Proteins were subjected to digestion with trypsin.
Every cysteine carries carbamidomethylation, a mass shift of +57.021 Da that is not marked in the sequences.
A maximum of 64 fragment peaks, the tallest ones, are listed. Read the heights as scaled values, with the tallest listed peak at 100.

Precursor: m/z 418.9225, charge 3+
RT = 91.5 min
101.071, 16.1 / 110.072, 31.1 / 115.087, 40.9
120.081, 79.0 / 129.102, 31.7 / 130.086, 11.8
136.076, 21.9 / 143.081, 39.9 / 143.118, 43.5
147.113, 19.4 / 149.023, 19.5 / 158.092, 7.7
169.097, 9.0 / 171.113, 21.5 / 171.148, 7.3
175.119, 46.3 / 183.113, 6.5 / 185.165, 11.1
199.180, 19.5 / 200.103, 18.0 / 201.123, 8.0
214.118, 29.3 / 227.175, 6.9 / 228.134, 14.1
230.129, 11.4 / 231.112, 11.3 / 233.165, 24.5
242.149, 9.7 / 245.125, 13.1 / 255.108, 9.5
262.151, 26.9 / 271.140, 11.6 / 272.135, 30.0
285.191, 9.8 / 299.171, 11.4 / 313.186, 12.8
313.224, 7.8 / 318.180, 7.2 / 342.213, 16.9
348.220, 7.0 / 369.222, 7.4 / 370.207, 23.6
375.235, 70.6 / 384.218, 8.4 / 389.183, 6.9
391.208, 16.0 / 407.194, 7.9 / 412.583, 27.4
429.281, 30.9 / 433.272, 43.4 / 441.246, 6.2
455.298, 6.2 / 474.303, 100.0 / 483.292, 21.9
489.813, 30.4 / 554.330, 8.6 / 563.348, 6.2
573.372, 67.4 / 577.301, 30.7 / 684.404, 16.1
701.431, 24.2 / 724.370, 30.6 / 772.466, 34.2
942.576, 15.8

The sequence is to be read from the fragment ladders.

The 3+ precursor at m/z 418.9225 corresponds to a neutral mass of 1253.746 Da.

Reading from the C-terminal end, the y series starts at water plus a proton (19.018):
y1 175.119: +156.101 = R
y2 262.151: +87.032 = S
y3 375.235: +113.084 = L/I
y4 474.303: +99.068 = V
y5 573.372: +99.069 = V
y6 701.431: +128.059 = Q
y7 772.466: +71.035 = A
y9 942.576: +170.110 = a gap that could be A + V, or G + L/I
From the final y ion to the whole peptide (MH+): 312.18 = an open gap

b series, N-terminal residue first, counted from a proton (1.007):
b2 143.081: +142.074 = a mass that would fit A + A
b3 214.118: +71.037 = A
b4 313.186: +99.068 = V
b5 370.207: +57.021 = G
b6 483.292: +113.085 = L/I
b7 554.330: +71.038 = A

These singly charged ions give only part of the sequence: (142.074 Da)AVGLAQVVLSR. Each L may be isoleucine.

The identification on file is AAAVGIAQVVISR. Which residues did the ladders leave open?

142.074 = AA (calculated 142.074)
Whole peptide: calculated 1253.746 Da, measured 1253.746.

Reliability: near certain
Ion assignments: 101.071 -> Q immonium, 115.087 -> a2, 143.081 -> b2, 143.118 -> internal-AV-CO, 158.092 -> y1-NH3, 171.113 -> internal-AV, 175.119 -> y1, 183.113 -> internal-IS-H2O, 200.103 -> internal-AQ, 201.123 -> internal-IS, 214.118 -> b3, 228.134 -> internal-QV, 242.149 -> internal-AAV, 245.125 -> y2-NH3, 262.151 -> y2, 285.191 -> a4, 299.171 -> internal-AQV, 313.186 -> b4, 342.213 -> y6-H2O++, 370.207 -> b5, 375.235 -> y3, 455.298 -> a6, 474.303 -> y4, 483.292 -> b6, 554.330 -> b7, 573.372 -> y5, 684.404 -> y6-NH3, 701.431 -> y6, 772.466 -> y7, 942.576 -> y9